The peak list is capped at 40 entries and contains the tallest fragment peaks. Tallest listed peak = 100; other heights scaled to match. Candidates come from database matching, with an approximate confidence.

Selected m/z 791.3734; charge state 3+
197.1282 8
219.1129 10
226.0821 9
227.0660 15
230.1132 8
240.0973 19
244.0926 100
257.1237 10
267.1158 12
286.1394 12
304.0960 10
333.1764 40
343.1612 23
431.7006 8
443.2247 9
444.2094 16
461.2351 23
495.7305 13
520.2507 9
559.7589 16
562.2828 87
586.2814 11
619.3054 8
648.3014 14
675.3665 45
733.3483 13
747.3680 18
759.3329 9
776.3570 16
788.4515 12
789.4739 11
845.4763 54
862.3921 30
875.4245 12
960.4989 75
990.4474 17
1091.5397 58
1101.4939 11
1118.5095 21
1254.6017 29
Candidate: DQVKDFEQQYMDGLITQGEK
Reliability: almost certain, 99%
Other contenders: -
Chemical formula: C102H158N26O37S
Cleavages seen: 15 of 19
From protein: DNA-directed RNA polymerase subunit beta' (rpoC, Q5LMQ6)
Protein's organism: Ruegeria pomeroyi
Order not shown by the fragments: D1-Q2, K4-D5, G18-K20
Fragment assignments:
333.1764	y3
461.2351	y4
562.2828	y5
675.3665	y6
788.4515	y7
845.4763	y8
960.4989	y9
1091.5397	y10
1254.6017	y11
244.0926	b2
343.1612	b3
586.2814	b5
733.3483	b6
862.3921	b7
431.7006	b7++
990.4474	b8
495.7305	b8++
1118.5095	b9
559.7589	b9++
443.2247	y4-H2O
444.2094	y4-NH3
226.0821	b2-H2O
227.0660	b2-NH3
1101.4939	b9-NH3
230.1132	TQ internal
257.1237	QQ internal
286.1394	DGL internal
304.0960	MDG internal

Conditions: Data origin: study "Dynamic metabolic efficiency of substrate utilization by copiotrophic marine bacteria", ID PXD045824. Species in the dataset: Alteromonas macleodii and Ruegeria pomeroyi DSS-3. Conditions of this sample: strain: DSS-3; material: cells; medium: acetate. Proteins were cut into peptides with trypsin. Spectra were acquired on Orbitrap Fusion.